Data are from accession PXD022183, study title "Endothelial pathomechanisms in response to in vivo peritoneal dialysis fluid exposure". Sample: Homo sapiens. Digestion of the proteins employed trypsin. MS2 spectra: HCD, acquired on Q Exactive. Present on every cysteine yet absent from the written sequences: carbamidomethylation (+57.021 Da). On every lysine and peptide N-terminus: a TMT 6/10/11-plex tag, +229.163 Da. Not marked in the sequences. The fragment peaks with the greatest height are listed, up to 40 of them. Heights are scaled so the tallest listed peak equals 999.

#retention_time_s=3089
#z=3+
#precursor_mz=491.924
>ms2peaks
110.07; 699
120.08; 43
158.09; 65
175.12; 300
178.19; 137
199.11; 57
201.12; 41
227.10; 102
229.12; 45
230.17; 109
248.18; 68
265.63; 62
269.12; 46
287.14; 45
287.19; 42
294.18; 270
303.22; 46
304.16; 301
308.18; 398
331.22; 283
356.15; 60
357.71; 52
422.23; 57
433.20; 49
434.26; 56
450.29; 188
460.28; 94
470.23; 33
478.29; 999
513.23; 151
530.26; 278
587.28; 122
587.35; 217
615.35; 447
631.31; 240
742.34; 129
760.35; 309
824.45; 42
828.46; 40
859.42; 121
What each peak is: 110.07 imm. H | 120.08 imm. F | 158.09 y1-NH3 | 175.12 y1 | 199.11 TP internal | 201.12 VE-CO internal | 227.10 PE internal | 229.12 VE internal | 230.17 intact tag | 265.63 y4²⁺ | 287.14 y2-NH3 | 303.22 a1 | 304.16 y2 | 308.18 b3²⁺ | 331.22 b1 | 356.15 PEE internal | 357.71 b4²⁺ | 422.23 b5²⁺ | 433.20 y3 | 450.29 a2 | 460.28 b2-H2O | 478.29 b2 | 513.23 y4-NH3 | 530.26 y4 | 587.35 a3 | 615.35 b3 | 631.31 y5 | 742.34 y6-H2O | 760.35 y6 | 859.42 y7
Leading candidate: TFHVETPEER [0.99]
Modified residues: only the fixed ones | Elemental formula: C62[13C]4H101N16[15N]O21 | Calculated mass: 1472.7462 Da | Matched intensity: 87% | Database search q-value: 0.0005 | Observed mass: 1472.750 Da | Order not shown by the fragments: none